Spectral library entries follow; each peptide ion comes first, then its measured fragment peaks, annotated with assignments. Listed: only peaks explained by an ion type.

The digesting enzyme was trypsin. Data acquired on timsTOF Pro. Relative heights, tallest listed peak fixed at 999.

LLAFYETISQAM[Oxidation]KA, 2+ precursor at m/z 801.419
227.1739 163 b2
298.2108 325 b3
332.1950 101 LAF internal
365.1841 120 y3
417.2849 211 a4
436.2202 195 y4
445.2798 155 b4
495.2590 138 LAFY internal
511.2174 97 AFYE internal
547.2529 81 y5-NH3
564.2800 222 y5
580.3474 139 a5
587.3139 224 y6-CH4SO
608.3419 136 b5
651.3113 973 y6
700.3970 79 y7-CH4SO
737.3877 98 b6
764.3965 443 y7
792.4106 105 parent-H2O^2+
820.4240 156 b7-H2O
838.4337 152 b7
865.4426 838 y8
930.4874 250 y9-CH4SO
976.4731 139 y9-H2O
994.4860 849 y9
1093.5519 239 y10-CH4SO
1139.5350 139 y10-H2O
1157.5492 999 y10
1240.6190 157 y11-CH4SO
1286.6063 102 y11-H2O
1304.6191 373 y11
1311.6609 140 y12-CH4SO
1375.6545 441 y12
1601.8181 150 parent
Confidence in the match: 99%

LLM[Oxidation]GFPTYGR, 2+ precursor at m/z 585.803
352.1314 38 M[Oxidation]GF internal
395.2049 37 y3
496.2527 32 y4
520.2557 37 y9-H2O^2+
575.2975 74 y5-H2O
576.2762 144 y5-NH3
593.3025 999 y5
740.3679 140 y6
797.3921 468 y7
880.4286 469 y8-CH4SO
944.4293 103 y8
Confidence in the match: 99%

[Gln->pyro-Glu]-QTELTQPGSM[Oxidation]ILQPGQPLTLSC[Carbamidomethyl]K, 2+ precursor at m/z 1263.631
394.1723 100 y3
455.2102 78 b4
502.2324 175 PGSM[Oxidation]I internal
507.2528 43 y4
538.2459 39 b5-H2O
556.2518 198 b5
608.3099 81 y5
615.3162 135 PGSM[Oxidation]IL internal
666.3088 148 b6-H2O
684.3239 178 b6
818.4436 334 y7
986.0007 54 y18^2+
1054.4529 35 b10-H2O
1072.4769 106 b10
1100.5753 935 y10
1185.5544 44 b11
1228.6421 83 y11
1255.1277 62 parent-NH3^2+
1298.6168 103 b12
1341.7174 44 y12
1426.6838 149 b13
1842.9430 999 y17
2526.2566 475 parent
Confidence in the match: 99%

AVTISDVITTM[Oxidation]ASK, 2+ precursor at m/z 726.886
254.1489 171 b3-H2O
272.1605 161 b3
553.2647 152 y5
590.3137 175 y6-CH4SO
654.3103 439 y6
767.3934 432 y7
802.4627 83 y8-CH4SO
866.4647 216 y8
981.4915 364 y9
1004.5298 291 y10-CH4SO
1068.5256 999 y10
1117.6082 97 y11-CH4SO
1181.5966 90 y11
1452.7567 934 parent
Confidence in the match: 99%

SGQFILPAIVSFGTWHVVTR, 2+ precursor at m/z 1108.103
375.2340 13 y3
420.1846 20 b4
505.2739 30 a5
533.2698 90 b5
611.3653 17 y5
618.3587 11 a6
628.3438 22 b6-H2O
629.3295 12 b6-NH3
646.3532 99 b6
814.4484 12 b8
841.9604 19 y15^2+
898.4902 13 y7
927.5206 12 b9
955.5053 11 y8
956.5010 12 y8 M+1
1189.6093 13 y10
1569.8569 69 y14
1682.9449 38 y15
1796.0065 23 y16
2215.1958 999 parent
Confidence in the match: 99%